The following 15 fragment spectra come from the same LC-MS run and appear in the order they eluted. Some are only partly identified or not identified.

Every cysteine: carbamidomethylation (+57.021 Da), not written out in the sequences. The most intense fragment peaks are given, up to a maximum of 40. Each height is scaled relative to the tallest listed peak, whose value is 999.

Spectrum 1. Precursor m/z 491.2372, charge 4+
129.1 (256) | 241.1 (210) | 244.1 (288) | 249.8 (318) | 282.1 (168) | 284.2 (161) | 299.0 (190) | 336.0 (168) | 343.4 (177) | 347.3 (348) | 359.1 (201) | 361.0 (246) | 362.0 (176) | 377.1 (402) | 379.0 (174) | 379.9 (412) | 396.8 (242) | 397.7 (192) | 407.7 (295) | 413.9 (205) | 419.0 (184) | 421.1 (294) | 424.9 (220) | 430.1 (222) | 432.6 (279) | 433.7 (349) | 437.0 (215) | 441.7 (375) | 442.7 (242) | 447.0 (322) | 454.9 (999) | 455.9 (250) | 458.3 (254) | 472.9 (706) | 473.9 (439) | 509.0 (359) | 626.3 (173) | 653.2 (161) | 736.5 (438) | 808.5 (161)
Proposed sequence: KKSSIS(+79.97)SGYHASSSQATR
Confidence in the match: less likely
Alternatives: KKSS(+79.97)ISSGYHASSSQATR [less likely]; KKS(+79.97)SISSGYHASSSQATR [less likely]; KKSSISS(+79.97)GYHASSSQATR [less likely]
From protein: Myosin-5 (MYO5, Q04439)
Residues: 971-988
Explained peaks for the leading candidate: 129.1 (b2++); 347.3 (y3); 377.1 (b11-H3PO4+++); 458.3 (y4-NH3); 472.9 (y9++); 626.3 (y12++); 736.5 (y7); 808.5 (b15++)

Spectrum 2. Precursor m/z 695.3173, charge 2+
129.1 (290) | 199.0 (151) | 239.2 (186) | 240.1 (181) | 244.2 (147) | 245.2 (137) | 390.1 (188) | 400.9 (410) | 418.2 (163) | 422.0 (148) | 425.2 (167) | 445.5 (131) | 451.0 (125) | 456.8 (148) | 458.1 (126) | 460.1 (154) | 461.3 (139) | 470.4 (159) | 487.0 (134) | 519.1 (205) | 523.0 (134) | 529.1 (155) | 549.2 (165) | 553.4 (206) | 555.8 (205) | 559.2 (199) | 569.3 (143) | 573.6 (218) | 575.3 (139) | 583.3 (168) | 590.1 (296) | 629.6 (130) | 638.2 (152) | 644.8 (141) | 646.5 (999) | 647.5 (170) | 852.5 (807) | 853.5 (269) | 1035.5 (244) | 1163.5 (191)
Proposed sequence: KQNS(+79.97)PTTYGASR
Confidence in the match: highly likely
Mods: phosphorylation on S4
Calculated monoisotopic mass: 1388.6086 Da
Precursor error: +8.3 ppm
Explained intensity: 39%
Bonds covered: 3 of 11
From protein: RNA polymerase-associated protein LEO1 (LEO1, P38439)
Residues: 369-380
Explained peaks: 239.2 (b2-H2O); 244.2 (y2-H2O); 390.1 (y4); 553.4 (y5); 638.2 (b6-H3PO4); 646.5 (parent-H3PO4++); 852.5 (y8); 853.5 (y8 isotope); 1035.5 (y10-H3PO4); 1163.5 (y11-H3PO4)

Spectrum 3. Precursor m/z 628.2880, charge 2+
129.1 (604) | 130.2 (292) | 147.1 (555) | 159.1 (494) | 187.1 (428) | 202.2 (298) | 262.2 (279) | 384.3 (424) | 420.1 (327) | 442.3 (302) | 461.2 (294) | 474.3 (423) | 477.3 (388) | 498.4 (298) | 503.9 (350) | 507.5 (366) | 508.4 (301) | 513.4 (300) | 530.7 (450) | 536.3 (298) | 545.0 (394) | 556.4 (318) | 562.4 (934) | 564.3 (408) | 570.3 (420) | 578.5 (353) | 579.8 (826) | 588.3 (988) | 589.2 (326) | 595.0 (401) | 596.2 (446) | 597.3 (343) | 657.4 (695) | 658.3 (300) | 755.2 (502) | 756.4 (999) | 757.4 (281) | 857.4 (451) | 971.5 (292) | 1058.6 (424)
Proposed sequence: VSNTVS(+79.97)PTQDK
Confidence in the match: highly likely
Alternatives: VSNTVSPT(+79.97)QDK [less likely]
Mods: phosphorylation on S6
Calculated monoisotopic mass: 1254.5493 Da
Precursor error: +9.7 ppm
Explained intensity: 48%
Bonds covered: 5 of 10
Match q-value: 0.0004
From protein: NAD-dependent histone deacetylase SIR2 (SIR2, P06700)
Residues: 18-28
Explained peaks for the leading candidate: 129.1 (y1-H2O); 147.1 (y1); 159.1 (a2); 187.1 (b2); 262.2 (y2); 384.3 (b4-H2O); 570.3 (b6-H3PO4); 588.3 (y5); 589.2 (y5 isotope); 657.4 (y6-H3PO4); 658.3 (y6-H3PO4 isotope); 755.2 (y6); 756.4 (y7-H3PO4); 757.4 (y7-H3PO4 isotope); 857.4 (y8-H3PO4); 971.5 (y9-H3PO4); 1058.6 (y10-H3PO4)

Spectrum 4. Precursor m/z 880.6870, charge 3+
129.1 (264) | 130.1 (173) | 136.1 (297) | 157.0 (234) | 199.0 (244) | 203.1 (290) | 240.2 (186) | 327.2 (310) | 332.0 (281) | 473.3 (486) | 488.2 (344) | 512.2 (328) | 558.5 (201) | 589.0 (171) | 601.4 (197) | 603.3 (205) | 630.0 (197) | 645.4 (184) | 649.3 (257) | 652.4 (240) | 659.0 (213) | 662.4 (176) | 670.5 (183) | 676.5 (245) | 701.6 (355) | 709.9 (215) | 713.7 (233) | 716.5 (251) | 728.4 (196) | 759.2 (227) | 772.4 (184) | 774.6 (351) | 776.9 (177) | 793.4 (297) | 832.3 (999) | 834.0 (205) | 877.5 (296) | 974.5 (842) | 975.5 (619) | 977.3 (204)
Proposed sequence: SDSESDEESDESSTT(+79.97)PTDSTPTKK
Confidence in the match: less likely
Alternatives: SDSESDEESDESS(+79.97)TTPTDSTPTKK [less likely]; SDSESDEESDES(+79.97)STTPTDSTPTKK [less likely]; SDSESDEES(+79.97)DESSTTPTDSTPTKK [less likely]
Explained peaks for the leading candidate: 203.1 (b2); 473.3 (y4); 603.3 (b6-H2O); 649.3 (b12++); 832.3 (y16-H3PO4++); 834.0 (b15++); 877.5 (y8); 974.5 (y9); 975.5 (y9 isotope)

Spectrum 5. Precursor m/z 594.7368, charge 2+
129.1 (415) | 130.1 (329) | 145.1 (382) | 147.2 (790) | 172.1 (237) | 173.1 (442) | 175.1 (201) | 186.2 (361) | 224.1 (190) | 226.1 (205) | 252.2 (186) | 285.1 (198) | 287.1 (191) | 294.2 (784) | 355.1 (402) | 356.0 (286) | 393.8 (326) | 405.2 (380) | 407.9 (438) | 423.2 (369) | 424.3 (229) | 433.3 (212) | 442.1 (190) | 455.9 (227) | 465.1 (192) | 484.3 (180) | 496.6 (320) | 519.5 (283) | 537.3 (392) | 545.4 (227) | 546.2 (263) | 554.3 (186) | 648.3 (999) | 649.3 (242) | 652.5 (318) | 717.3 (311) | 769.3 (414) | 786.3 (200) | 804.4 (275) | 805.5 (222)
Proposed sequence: DGNSS(+79.97)PQEFK
Confidence in the match: highly likely
Alternatives: DGNS(+79.97)SPQEFK [less likely]
Mods: phosphorylation on S5
Calculated monoisotopic mass: 1187.4496 Da
Precursor error: +7.9 ppm
Explained intensity: 45%
Bonds covered: 7 of 9
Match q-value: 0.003
From protein: Osmolarity two-component system protein SSK1 (SSK1, Q07084)
Residues: 347-356
Explained peaks for the leading candidate: 129.1 (y1-H2O); 145.1 (a2); 147.2 (y1); 173.1 (b2); 287.1 (b3); 294.2 (y2); 423.2 (y3); 537.3 (y9++); 546.2 (parent-H3PO4++); 648.3 (y5); 649.3 (y5 isotope); 717.3 (y6-H3PO4); 804.4 (y7-H3PO4)

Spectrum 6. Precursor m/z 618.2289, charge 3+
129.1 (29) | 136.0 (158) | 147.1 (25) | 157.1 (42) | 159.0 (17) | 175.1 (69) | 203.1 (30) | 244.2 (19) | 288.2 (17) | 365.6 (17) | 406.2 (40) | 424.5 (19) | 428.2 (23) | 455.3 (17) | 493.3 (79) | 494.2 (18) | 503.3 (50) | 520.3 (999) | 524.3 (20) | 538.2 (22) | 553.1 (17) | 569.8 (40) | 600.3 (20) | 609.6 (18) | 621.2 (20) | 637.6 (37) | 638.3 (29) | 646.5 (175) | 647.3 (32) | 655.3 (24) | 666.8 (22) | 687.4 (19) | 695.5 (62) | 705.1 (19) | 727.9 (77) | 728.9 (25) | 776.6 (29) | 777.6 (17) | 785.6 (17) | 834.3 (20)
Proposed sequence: SDYGGS(+79.97)RDS(+79.97)FQSSGSR
Confidence in the match: more likely than not
Alternatives: SDY(+79.97)GGS(+79.97)RDSFQSSGSR [less likely]; SDY(+79.97)GGSRDS(+79.97)FQSSGSR [less likely]
From protein: Protein GTS1 (GTS1, P40956)
Residues: 179-194
Explained peaks for the leading candidate: 136.0 (imm. Y); 157.1 (y1-H2O); 203.1 (b2); 406.2 (y4); 493.3 (y5); 638.3 (y11-H3PO4++); 666.8 (y12-H3PO4++); 695.5 (y13-H3PO4++)

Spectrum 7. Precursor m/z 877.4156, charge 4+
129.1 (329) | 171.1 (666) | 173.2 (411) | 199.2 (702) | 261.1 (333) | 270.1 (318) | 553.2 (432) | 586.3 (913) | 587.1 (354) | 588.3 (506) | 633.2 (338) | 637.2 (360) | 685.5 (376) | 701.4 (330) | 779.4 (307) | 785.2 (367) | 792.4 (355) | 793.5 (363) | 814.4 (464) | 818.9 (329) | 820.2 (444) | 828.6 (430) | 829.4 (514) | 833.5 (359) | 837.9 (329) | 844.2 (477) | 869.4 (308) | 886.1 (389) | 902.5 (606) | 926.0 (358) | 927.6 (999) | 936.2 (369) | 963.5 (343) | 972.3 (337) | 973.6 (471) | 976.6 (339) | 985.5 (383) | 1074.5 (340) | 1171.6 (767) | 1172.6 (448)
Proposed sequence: SLS(+79.97)PKFS(+79.97)HHSNSNTAITPAPTPTASNINNVNK
Confidence in the match: less likely
Alternatives: SLS(+79.97)PKFSHHS(+79.97)NSNTAITPAPTPTASNINNVNK [less likely]; SLS(+79.97)PKFSHHSNS(+79.97)NTAITPAPTPTASNINNVNK [less likely]; S(+79.97)LSPKFS(+79.97)HHSNSNTAITPAPTPTASNINNVNK [less likely]
Explained peaks for the leading candidate: 129.1 (y1-H2O); 173.2 (a2); 261.1 (y2); 270.1 (b3-H3PO4); 588.3 (y5); 701.4 (y6); 792.4 (b13++); 820.2 (y16++); 829.4 (b15-H3PO4++); 886.1 (b16-H3PO4++); 902.5 (y8); 936.2 (b26+++ or b17-H3PO4++); 972.3 (y27+++); 973.6 (y9); 985.5 (b17++); 1074.5 (y10); 1171.6 (y11); 1172.6 (y11 isotope)

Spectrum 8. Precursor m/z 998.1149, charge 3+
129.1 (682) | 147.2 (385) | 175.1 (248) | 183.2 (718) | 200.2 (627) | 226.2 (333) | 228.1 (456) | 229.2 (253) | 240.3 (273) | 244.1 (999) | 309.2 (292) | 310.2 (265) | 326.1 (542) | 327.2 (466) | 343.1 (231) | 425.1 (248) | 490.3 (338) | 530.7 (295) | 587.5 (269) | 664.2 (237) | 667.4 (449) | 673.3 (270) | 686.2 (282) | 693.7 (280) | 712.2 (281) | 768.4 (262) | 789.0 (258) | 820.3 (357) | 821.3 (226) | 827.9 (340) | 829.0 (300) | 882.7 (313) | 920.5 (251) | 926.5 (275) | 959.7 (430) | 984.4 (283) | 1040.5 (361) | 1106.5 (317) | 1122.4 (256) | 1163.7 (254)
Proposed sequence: QVGSSKPEVIDLDTESDQES(+79.97)TNKT(+79.97)PK
Confidence in the match: less likely
Alternatives: QVGSSKPEVIDLDTES(+79.97)DQESTNKT(+79.97)PK [less likely]; QVGSSKPEVIDLDT(+79.97)ESDQESTNKT(+79.97)PK [less likely]; QVGSS(+79.97)KPEVIDLDTESDQESTNKT(+79.97)PK [less likely]
Explained peaks for the leading candidate: 129.1 (y1-H2O); 147.2 (y1); 200.2 (a2); 226.2 (y2-H2O); 228.1 (b2); 244.1 (y2); 343.1 (b7++); 425.1 (y3); 587.5 (b6); 667.4 (y5); 768.4 (y6); 984.4 (y16++); 1163.7 (b21++)

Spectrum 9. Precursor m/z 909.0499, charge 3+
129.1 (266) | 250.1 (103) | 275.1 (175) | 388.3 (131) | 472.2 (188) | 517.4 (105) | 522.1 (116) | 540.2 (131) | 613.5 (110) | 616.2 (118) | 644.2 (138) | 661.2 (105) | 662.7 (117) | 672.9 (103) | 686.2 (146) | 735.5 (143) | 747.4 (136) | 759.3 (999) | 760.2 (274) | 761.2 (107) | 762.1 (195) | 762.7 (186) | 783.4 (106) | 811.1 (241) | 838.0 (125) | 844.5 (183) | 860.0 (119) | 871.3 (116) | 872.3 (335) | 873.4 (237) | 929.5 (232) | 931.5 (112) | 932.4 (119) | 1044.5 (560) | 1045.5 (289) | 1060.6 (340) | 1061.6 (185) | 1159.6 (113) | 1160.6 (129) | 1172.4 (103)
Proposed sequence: RDAETADIGDQS(+79.97)EVES(+79.97)DTEELKK
Confidence in the match: highly likely
Mods: phosphorylation on S12 and phosphorylation on S16
Calculated monoisotopic mass: 2724.1052 Da
Precursor error: +8.3 ppm
Explained intensity: 74%
Bonds covered: 12 of 22
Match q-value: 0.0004
From protein: Protein MAK11 (MAK11, P20484)
Residues: 365-387
Explained peaks: 129.1 (a1 or y1-H2O); 275.1 (y2); 388.3 (y3); 472.2 (b4); 517.4 (y4); 616.2 (a6); 644.2 (b6); 661.2 (b12-H2O++); 735.5 (b14-H3PO4++); 747.4 (y6); 759.3 (b7); 760.2 (b7 isotope); 844.5 (y7-H2O or a8); 872.3 (b8); 873.4 (b8 isotope); 929.5 (b9); 931.5 (y8-H3PO4); 932.4 (b16++); 1044.5 (b10); 1045.5 (b10 isotope); 1060.6 (y9-H3PO4); 1061.6 (y9-H3PO4 isotope); 1159.6 (y10-H3PO4); 1160.6 (b20-H2O++); 1172.4 (b11)

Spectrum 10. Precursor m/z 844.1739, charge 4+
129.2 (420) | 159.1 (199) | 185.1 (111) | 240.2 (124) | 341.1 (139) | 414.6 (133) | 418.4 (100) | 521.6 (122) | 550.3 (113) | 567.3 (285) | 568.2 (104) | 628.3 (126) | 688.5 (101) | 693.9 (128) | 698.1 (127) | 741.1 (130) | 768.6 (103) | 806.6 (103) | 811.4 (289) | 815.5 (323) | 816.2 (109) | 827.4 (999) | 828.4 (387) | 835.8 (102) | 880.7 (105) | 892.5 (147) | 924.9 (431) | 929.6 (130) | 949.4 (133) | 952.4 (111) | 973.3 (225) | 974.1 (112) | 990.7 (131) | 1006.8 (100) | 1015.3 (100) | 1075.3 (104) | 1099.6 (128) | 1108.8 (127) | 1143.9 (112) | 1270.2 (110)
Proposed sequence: QQTFPHNLTNLSRENLS(+79.97)TLGSKPYPGHTR
Confidence in the match: less likely
Alternatives: QQTFPHNLTNLSRENLST(+79.97)LGSKPYPGHTR [less likely]; QQTFPHNLTNLS(+79.97)RENLSTLGSKPYPGHTR [less likely]; QQTFPHNLT(+79.97)NLSRENLSTLGSKPYPGHTR [less likely]
From protein: Putative flavin carrier protein 3 (FLC3, P53121)
Residues: 698-726
Explained peaks for the leading candidate: 129.2 (b2++); 240.2 (b2-NH3); 341.1 (b3-NH3); 550.3 (y5-NH3 or y10++); 567.3 (y5); 568.2 (y5 isotope); 741.1 (y13++); 827.4 (y7); 828.4 (y7 isotope); 924.9 (y24+++); 949.4 (b8-NH3); 1099.6 (y10)

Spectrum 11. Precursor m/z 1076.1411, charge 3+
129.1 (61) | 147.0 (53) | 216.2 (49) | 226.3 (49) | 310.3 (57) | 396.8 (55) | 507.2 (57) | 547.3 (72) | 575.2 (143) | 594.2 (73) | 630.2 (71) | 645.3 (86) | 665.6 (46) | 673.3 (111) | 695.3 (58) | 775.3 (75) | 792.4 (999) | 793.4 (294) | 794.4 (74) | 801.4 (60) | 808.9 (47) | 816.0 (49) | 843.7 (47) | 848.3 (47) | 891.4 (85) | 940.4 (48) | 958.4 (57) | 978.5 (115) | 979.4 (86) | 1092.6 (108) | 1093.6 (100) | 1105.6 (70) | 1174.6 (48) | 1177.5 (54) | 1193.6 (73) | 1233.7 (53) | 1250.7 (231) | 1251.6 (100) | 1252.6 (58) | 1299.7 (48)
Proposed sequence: TGS(+79.97)PHLPQGTMDAEQTNMGTNSVPTSSASSR
Confidence in the match: more likely than not
Alternatives: T(+79.97)GSPHLPQGTMDAEQTNMGTNSVPTSSASSR [less likely]
From protein: Inositol hexakisphosphate and diphosphoinositol-pentakisphosphate kinase (VIP1, Q06685)
Residues: 143-173
Explained peaks for the leading candidate: 396.8 (y8++); 507.2 (y5); 575.2 (b6-H3PO4); 645.3 (a6); 673.3 (b6); 695.3 (y7); 775.3 (y8-NH3); 792.4 (y8); 793.4 (y8 isotope); 816.0 (b15++); 891.4 (y9); 940.4 (b18-H3PO4++); 958.4 (b10-H3PO4); 978.5 (y10); 979.4 (y10 isotope); 1092.6 (y11); 1193.6 (y12); 1250.7 (y13); 1251.6 (y13 isotope)

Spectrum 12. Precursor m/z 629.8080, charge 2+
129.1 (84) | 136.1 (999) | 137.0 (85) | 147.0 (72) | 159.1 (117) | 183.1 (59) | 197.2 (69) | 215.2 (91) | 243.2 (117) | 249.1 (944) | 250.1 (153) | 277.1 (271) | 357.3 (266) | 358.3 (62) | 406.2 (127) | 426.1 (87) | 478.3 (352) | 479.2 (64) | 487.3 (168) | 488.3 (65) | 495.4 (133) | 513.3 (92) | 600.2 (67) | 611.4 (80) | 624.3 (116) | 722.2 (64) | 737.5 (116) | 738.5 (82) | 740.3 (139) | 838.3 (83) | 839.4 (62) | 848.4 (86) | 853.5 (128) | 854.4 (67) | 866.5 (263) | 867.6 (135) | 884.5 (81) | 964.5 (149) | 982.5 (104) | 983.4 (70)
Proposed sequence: YLEIESS(+79.97)PLK
Confidence in the match: highly likely
Alternatives: YLEIES(+79.97)SPLK [less likely]
Mods: phosphorylation on S7
Calculated monoisotopic mass: 1257.5894 Da
Precursor error: +9.6 ppm
Explained intensity: 46%
Bonds covered: 6 of 9
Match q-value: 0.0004
From protein: DNA polymerase alpha catalytic subunit A (POL1, P13382)
Residues: 209-218
Explained peaks for the leading candidate: 129.1 (y1-H2O); 147.0 (y1); 243.2 (y2-NH3); 249.1 (a2); 277.1 (b2); 357.3 (y3); 358.3 (y3 isotope); 406.2 (b3); 513.3 (y5-H3PO4); 611.4 (y5); 722.2 (y6-H2O); 740.3 (y6); 853.5 (y7); 854.4 (y7 isotope); 884.5 (y8-H3PO4); 964.5 (y8-H2O); 982.5 (y8); 983.4 (y8 isotope)

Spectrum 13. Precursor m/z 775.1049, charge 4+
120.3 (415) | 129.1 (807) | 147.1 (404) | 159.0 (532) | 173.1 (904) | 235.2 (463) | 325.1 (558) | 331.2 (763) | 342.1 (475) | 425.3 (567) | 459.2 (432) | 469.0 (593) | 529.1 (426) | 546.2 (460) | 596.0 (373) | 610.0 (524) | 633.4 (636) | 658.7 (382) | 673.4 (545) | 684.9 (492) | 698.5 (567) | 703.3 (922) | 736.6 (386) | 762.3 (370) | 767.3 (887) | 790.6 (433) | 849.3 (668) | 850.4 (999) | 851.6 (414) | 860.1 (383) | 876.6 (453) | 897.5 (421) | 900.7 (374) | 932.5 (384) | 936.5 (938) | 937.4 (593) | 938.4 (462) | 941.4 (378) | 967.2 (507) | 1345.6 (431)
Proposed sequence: ATST(+79.97)PGQGKQEPEDFVDFFSSESSKPSK
Confidence in the match: more likely than not
Alternatives: ATS(+79.97)TPGQGKQEPEDFVDFFSSESSKPSK [less likely]
From protein: Epsin-3 (ENT3, P47160)
Residues: 225-252
Explained peaks for the leading candidate: 120.3 (imm. F); 129.1 (y1-H2O); 147.1 (y1); 173.1 (b2); 331.2 (y3); 425.3 (y8++); 459.2 (y4); 546.2 (y5); 633.4 (y6); 673.4 (y12++); 762.3 (y7 or b8-H2O); 849.3 (y8); 936.5 (y9); 937.4 (y9 isotope); 967.2 (y17++); 1345.6 (y12)

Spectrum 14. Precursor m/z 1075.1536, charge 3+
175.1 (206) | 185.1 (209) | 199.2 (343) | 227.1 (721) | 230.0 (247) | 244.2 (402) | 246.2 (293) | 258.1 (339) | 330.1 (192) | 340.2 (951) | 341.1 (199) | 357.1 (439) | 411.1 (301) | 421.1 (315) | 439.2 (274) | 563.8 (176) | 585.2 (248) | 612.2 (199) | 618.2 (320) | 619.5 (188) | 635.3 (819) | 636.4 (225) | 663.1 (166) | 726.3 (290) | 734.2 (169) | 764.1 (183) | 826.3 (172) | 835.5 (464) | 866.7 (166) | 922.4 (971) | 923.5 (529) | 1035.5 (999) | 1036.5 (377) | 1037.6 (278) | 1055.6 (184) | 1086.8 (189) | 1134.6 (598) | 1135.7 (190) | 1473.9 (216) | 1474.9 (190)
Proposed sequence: NELMKTSCGS(+79.97)PCYAAPELVISAEPYEAR
Confidence in the match: about even
Alternatives: NELMKTS(+79.97)CGSPCYAAPELVISAEPYEAR [less likely]; NELMKT(+79.97)SCGSPCYAAPELVISAEPYEAR [less likely]
From protein: Fatty acyl-CoA synthetase and RNA processing-associated kinase 1 (FRK1, Q03002)
Residues: 204-231
Explained peaks for the leading candidate: 175.1 (y1); 227.1 (b2-NH3); 244.2 (b2); 246.2 (y2); 357.1 (b3); 635.3 (y5); 636.4 (y5 isotope); 764.1 (y14-H2O++ or y6); 835.5 (y7); 922.4 (y8); 923.5 (y8 isotope); 1035.5 (y9); 1036.5 (y9 isotope); 1134.6 (y10); 1135.7 (y10 isotope); 1473.9 (y13); 1474.9 (y13 isotope)

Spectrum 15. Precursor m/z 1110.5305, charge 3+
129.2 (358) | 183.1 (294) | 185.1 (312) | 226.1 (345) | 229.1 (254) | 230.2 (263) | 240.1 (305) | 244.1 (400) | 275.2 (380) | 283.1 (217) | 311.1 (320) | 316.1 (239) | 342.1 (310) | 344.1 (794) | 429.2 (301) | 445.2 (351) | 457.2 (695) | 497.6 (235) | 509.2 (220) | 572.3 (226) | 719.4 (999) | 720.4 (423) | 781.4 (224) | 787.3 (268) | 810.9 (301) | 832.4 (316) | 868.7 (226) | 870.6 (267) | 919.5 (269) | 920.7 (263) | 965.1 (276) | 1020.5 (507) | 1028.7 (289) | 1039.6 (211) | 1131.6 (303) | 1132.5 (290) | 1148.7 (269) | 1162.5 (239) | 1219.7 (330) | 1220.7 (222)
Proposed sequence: IDDLLDWDGPKSDTDTT(+79.97)AAAQTSLPFAEKK
Confidence in the match: less likely
Alternatives: IDDLLDWDGPKS(+79.97)DTDTTAAAQTSLPFAEKK [less likely]; IDDLLDWDGPKSDTDT(+79.97)TAAAQTSLPFAEKK [less likely]; IDDLLDWDGPKSDT(+79.97)DTTAAAQTSLPFAEKK [less likely]
From protein: Epsin-5 (ENT5, Q03769)
Residues: 352-381
Explained peaks for the leading candidate: 229.1 (b2); 275.2 (y2); 316.1 (a3); 344.1 (b3); 429.2 (a4); 457.2 (b4); 719.4 (y6); 720.4 (y6 isotope); 832.4 (y7); 919.5 (y8); 1020.5 (y9); 1131.6 (y10-NH3); 1148.7 (y10); 1219.7 (y11); 1220.7 (y11 isotope)

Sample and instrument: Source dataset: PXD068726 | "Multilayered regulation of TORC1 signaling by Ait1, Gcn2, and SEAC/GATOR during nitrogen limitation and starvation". Source species: Saccharomyces cerevisiae. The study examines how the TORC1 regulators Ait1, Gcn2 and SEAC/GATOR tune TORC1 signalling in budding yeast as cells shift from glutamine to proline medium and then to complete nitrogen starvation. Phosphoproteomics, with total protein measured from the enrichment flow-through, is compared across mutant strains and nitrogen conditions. Digestion was done with trypsin. The measurements were made on Orbitrap Fusion Lumos. Fragment masses are of low resolution, good to about 0.5 m/z.